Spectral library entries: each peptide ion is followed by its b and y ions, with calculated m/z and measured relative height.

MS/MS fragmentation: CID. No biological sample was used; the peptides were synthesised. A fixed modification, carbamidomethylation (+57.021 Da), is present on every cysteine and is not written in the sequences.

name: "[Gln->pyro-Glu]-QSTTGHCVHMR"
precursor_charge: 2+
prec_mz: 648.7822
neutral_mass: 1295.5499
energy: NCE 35
mzs: [298.127, 306.159, 351.662, 401.167, 420.192, 443.218, 448.703, 458.188, 496.206, 499.226, 542.287, 549.750, 561.726, 593.266, 595.247, 702.317, 755.278, 839.376, 854.346, 896.398, 991.405, 997.445, 1122.446]
intensities: [2, 25, 1, 1, 27, 66, 23, 2, 8, 23, 42, 13, 2, 3, 51, 100, 32, 27, 29, 30, 28, 3, 17]
label: ["b6++", "y2", "y5++", "b4", "y6++", "y3", "y7++", "b5", "b9++", "y8++", "y4", "y9++", "b10++", "y10++", "b6", "y5", "b7", "y6", "b8", "y7", "b9", "y8", "b10"]

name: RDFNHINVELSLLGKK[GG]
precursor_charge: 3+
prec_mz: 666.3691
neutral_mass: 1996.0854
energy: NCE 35
mzs: [261.156, 272.135, 335.656, 389.251, 392.198, 419.204, 436.782, 446.272, 449.220, 498.754, 501.303, 533.247, 550.837, 559.356, 563.275, 607.859, 619.817, 670.306, 672.440, 719.875, 732.930, 759.472, 776.418, 783.390, 789.952, 804.928, 863.486, 868.976, 872.556, 897.433, 920.999, 996.501, 1001.599, 1100.667, 1125.544, 1214.710, 1238.628]
intensities: [23, 5, 23, 16, 19, 3, 3, 92, 75, 60, 6, 26, 7, 72, 100, 6, 71, 17, 13, 31, 5, 66, 61, 19, 4, 19, 5, 21, 32, 6, 2, 6, 25, 7, 2, 16, 2]
label: ["y1", "b2", "b5++", "y2", "b6++", "b3", "y7++", "y3", "b7++", "b8++", "y8++", "b4", "y9++", "y4", "b9++", "y10++", "b10++", "b5", "y5", "b12++", "y12++", "y6", "b13++", "b6", "y13++", "b14++", "y14++", "b15++", "y7", "b7", "y15++", "b8", "y8", "y9", "b9", "y10", "b10"]

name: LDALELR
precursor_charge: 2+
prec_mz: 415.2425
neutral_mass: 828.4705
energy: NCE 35
mzs: [175.119, 229.118, 288.203, 300.155, 301.187, 358.701, 530.330, 542.282, 601.367, 655.366, 716.394]
intensities: [7, 48, 28, 24, 6, 3, 27, 5, 100, 2, 17]
label: ["y1", "b2", "y2", "b3", "y5++", "y6++", "y4", "b5", "y5", "b6", "y6"]

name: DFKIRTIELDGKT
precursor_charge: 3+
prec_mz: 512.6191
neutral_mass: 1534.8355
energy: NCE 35
mzs: [263.103, 305.182, 330.695, 420.209, 437.761, 502.282, 504.282, 533.293, 558.824, 573.330, 616.338, 637.377, 644.848, 660.383, 662.336, 708.896, 710.912, 874.515, 1003.557, 1116.641]
intensities: [5, 24, 2, 5, 7, 10, 10, 5, 34, 32, 68, 41, 17, 5, 17, 100, 7, 2, 2, 2]
label: ["b2", "y3", "b5++", "y4", "b7++", "b8++", "b4", "y5", "b9++", "y10++", "b10++", "y11++", "b11++", "b5", "y6", "b12++", "y12++", "b7", "b8", "b9"]

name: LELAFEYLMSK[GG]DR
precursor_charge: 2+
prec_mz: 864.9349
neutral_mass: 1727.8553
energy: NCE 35
mzs: [243.134, 290.146, 356.218, 427.255, 513.755, 532.284, 574.324, 578.277, 619.316, 651.811, 687.330, 703.366, 720.366, 743.872, 750.356, 777.879, 808.393, 866.429, 979.513, 1026.504, 1110.554, 1155.546, 1197.586, 1302.615, 1373.652, 1439.724, 1486.736, 1554.751]
intensities: [2, 7, 12, 8, 2, 32, 8, 1, 100, 6, 11, 12, 8, 39, 85, 3, 42, 1, 24, 70, 25, 56, 6, 46, 11, 8, 3, 9]
label: ["b2", "y2", "b3", "b4", "y7++", "y3", "b5", "y8++", "y4", "y9++", "y10++", "b6", "b11++", "y11++", "y5", "b12++", "y12++", "b7", "b8", "y7", "b9", "y8", "b10", "y9", "y10", "b11", "y11", "b12"]

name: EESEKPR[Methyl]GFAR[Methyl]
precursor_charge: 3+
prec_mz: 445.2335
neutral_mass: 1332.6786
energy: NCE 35
mzs: [189.135, 259.092, 317.693, 366.219, 430.267, 435.719, 464.262, 475.167, 494.788, 538.304, 573.283, 603.262]
intensities: [2, 5, 2, 88, 63, 2, 3, 2, 16, 100, 3, 5]
label: ["y1", "b2", "y5++", "y6++", "y7++", "b7++", "y4", "b4", "y8++", "y9++", "b10++", "b5"]

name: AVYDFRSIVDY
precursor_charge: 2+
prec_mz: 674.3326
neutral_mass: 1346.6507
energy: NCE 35
mzs: [297.108, 334.176, 396.177, 449.203, 476.748, 509.261, 526.282, 583.796, 589.280, 596.271, 638.814, 752.373, 839.405, 899.462, 952.489, 1014.489, 1051.557, 1166.584, 1177.552]
intensities: [41, 4, 19, 4, 8, 2, 9, 36, 48, 13, 3, 27, 4, 12, 64, 14, 100, 20, 28]
label: ["y2", "b3", "y3", "b4", "b8++", "y4", "b9++", "b10++", "y9++", "b5", "y10++", "b6", "b7", "y7", "b8", "y8", "b9", "b10", "y9"]

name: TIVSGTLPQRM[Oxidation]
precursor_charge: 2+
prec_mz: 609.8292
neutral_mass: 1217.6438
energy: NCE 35
mzs: [215.139, 314.207, 322.154, 401.239, 450.213, 453.229, 458.261, 502.763, 527.306, 547.266, 559.309, 660.350, 672.393, 761.397, 818.419, 897.504, 905.451, 1004.519, 1053.605]
intensities: [9, 7, 4, 4, 2, 2, 6, 36, 3, 100, 6, 14, 23, 8, 13, 2, 23, 14, 6]
label: ["b2", "b3", "y2", "b4", "y3", "y8++", "b5", "y9++", "b10++", "y4", "b6", "y5", "b7", "y6", "y7", "b9", "y8", "y9", "b10"]

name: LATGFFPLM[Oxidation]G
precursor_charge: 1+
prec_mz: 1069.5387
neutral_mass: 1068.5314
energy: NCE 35
mzs: [433.212, 490.266, 580.280, 637.334, 727.348, 734.387, 784.370, 847.471, 885.417, 956.455, 994.507]
intensities: [100, 1, 33, 14, 4, 3, 9, 14, 39, 3, 31]
label: ["y4", "b5", "y5", "b6", "y6", "b7", "y7", "b8", "y8", "y9", "b9"]

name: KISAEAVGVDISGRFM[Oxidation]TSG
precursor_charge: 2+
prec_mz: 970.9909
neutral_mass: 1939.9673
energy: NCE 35
mzs: [400.255, 529.298, 542.306, 543.748, 558.223, 593.282, 600.335, 614.333, 621.793, 671.327, 692.383, 699.404, 706.846, 714.324, 756.425, 765.917, 771.345, 806.885, 839.435, 850.401, 855.493, 858.377, 889.959, 906.943, 933.475, 1083.604, 1086.488, 1170.636, 1185.557, 1227.658, 1242.578, 1341.647, 1383.759, 1412.684, 1530.828, 1541.726, 1612.764, 1699.796]
intensities: [6, 12, 6, 3, 3, 3, 15, 9, 9, 15, 6, 42, 6, 9, 15, 9, 18, 6, 24, 9, 36, 39, 18, 58, 45, 18, 45, 12, 18, 6, 100, 30, 9, 27, 3, 9, 6, 12]
label: ["b4", "b5", "b11++", "y10++", "y5", "y11++", "b6", "b13++", "y12++", "y13++", "b14++", "b7", "y14++", "y6", "b8", "b15++", "y7", "y16++", "b16++", "y17++", "b9", "y8", "b17++", "y18++", "b18++", "b11", "y10", "b12", "y11", "b13", "y12", "y13", "b14", "y14", "b15", "y15", "y16", "y17"]

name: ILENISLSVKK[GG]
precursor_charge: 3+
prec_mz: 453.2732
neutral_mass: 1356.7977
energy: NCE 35
mzs: [227.175, 244.663, 261.156, 288.179, 344.721, 356.218, 388.237, 389.251, 444.779, 470.261, 488.319, 501.801, 549.332, 566.322, 575.351, 583.345, 622.864, 670.377, 688.435, 775.467, 783.461, 888.551]
intensities: [29, 3, 5, 7, 9, 3, 8, 13, 4, 6, 12, 9, 1, 96, 44, 12, 100, 7, 15, 12, 2, 2]
label: ["b2", "y3++", "y1", "y4++", "y5++", "b3", "y6++", "y2", "y7++", "b4", "y3", "y8++", "b10++", "y9++", "y4", "b5", "y10++", "b6", "y5", "y6", "b7", "y7"]

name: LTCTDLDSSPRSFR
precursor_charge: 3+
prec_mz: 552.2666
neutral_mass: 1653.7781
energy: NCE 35
mzs: [215.139, 375.170, 418.722, 476.217, 532.778, 590.291, 591.244, 640.815, 720.830, 771.354, 819.355]
intensities: [6, 2, 12, 4, 8, 11, 2, 17, 100, 16, 2]
label: ["b2", "b3", "y7++", "b4", "y9++", "y10++", "b5", "y11++", "y12++", "y13++", "b7"]

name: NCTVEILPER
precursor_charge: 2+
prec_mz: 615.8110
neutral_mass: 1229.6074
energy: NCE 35
mzs: [275.081, 304.162, 376.129, 401.214, 475.197, 514.298, 558.790, 604.240, 627.382, 717.324, 756.425, 830.408, 855.493, 927.460, 956.541, 1056.503]
intensities: [22, 1, 6, 100, 10, 65, 7, 10, 26, 29, 72, 46, 32, 1, 49, 2]
label: ["b2", "y2", "b3", "y3", "b4", "y4", "y9++", "b5", "y5", "b6", "y6", "b7", "y7", "b8", "y8", "b9"]

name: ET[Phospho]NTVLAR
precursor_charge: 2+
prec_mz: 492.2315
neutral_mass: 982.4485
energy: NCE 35
mzs: [175.119, 229.658, 246.156, 311.064, 359.240, 425.107, 458.309, 526.154, 559.356, 625.223, 673.399, 738.307, 809.344]
intensities: [14, 1, 47, 1, 100, 47, 33, 1, 8, 2, 5, 1, 1]
label: ["y1", "y4++", "y2", "b2", "y3", "b3", "y4", "b4", "y5", "b5", "y6", "b6", "b7"]